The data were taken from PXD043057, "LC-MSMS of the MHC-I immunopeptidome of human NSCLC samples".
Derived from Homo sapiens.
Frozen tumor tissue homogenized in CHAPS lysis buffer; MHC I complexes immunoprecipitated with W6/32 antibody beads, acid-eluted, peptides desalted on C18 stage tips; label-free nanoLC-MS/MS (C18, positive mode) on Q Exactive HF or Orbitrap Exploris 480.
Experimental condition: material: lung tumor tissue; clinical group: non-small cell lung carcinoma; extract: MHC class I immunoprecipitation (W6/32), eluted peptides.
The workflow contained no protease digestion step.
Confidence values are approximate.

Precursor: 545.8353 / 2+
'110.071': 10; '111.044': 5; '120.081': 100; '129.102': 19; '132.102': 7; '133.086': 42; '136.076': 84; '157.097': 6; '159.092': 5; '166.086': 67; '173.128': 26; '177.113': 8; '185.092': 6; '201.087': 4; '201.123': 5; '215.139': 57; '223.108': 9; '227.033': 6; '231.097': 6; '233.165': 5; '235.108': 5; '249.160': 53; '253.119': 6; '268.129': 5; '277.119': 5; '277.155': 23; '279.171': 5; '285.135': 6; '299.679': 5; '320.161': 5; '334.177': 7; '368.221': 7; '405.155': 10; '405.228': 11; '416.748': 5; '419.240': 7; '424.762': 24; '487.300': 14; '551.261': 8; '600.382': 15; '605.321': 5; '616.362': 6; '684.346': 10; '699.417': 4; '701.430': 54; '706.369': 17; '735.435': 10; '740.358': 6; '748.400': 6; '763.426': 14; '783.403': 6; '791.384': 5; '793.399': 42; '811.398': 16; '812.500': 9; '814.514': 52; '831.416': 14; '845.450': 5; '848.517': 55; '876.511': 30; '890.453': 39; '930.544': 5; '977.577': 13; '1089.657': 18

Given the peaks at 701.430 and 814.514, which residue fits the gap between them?
Taking the difference yields 113.084, in agreement with leucine or isoleucine (L/I), residue mass 113.084.

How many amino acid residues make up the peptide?
Peptide length = 9 residues.

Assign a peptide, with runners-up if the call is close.
LYLTIARQL
Assignment confidence: 99%
Other candidates: -

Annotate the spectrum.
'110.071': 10 [?]; '111.044': 5 [?]; '120.081': 100 [?]; '129.102': 19 [?]; '132.102': 7 [y1]; '133.086': 42 [?]; '136.076': 84 [imm(Y)]; '157.097': 6 [?]; '159.092': 5 [?]; '166.086': 67 [?]; '173.128': 26 [?]; '177.113': 8 [?]; '185.092': 6 [?]; '201.087': 4 [?]; '201.123': 5 [?]; '215.139': 57 [?]; '223.108': 9 [?]; '227.033': 6 [?]; '231.097': 6 [?]; '233.165': 5 [?]; '235.108': 5 [?]; '249.160': 53 [a2]; '253.119': 6 [?]; '268.129': 5 [?]; '277.119': 5 [?]; '277.155': 23 [b2]; '279.171': 5 [?]; '285.135': 6 [?]; '299.679': 5 [?]; '320.161': 5 [?]; '334.177': 7 [?]; '368.221': 7 [?]; '405.155': 10 [?]; '405.228': 11 [?]; '416.748': 5 [?]; '419.240': 7 [?]; '424.762': 24 [?]; '487.300': 14 [y4]; '551.261': 8 [?]; '600.382': 15 [y5]; '605.321': 5 [?]; '616.362': 6 [?]; '684.346': 10 [?]; '699.417': 4 [?]; '701.430': 54 [y6]; '706.369': 17 [?]; '735.435': 10 [?]; '740.358': 6 [?]; '748.400': 6 [?]; '763.426': 14 [?]; '783.403': 6 [?]; '791.384': 5 [?]; '793.399': 42 [?]; '811.398': 16 [?]; '812.500': 9 [?]; '814.514': 52 [y7]; '831.416': 14 [?]; '845.450': 5 [?]; '848.517': 55 [?]; '876.511': 30 [?]; '890.453': 39 [?]; '930.544': 5 [?]; '977.577': 13 [y8]; '1089.657': 18 [?]

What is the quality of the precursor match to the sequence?
The m/z should be 545.8346 in theory, so the error is +1.3 ppm.

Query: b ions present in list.
b2.

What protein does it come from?
F-box only protein 21 (FBXO21, O94952), residues 307 to 315.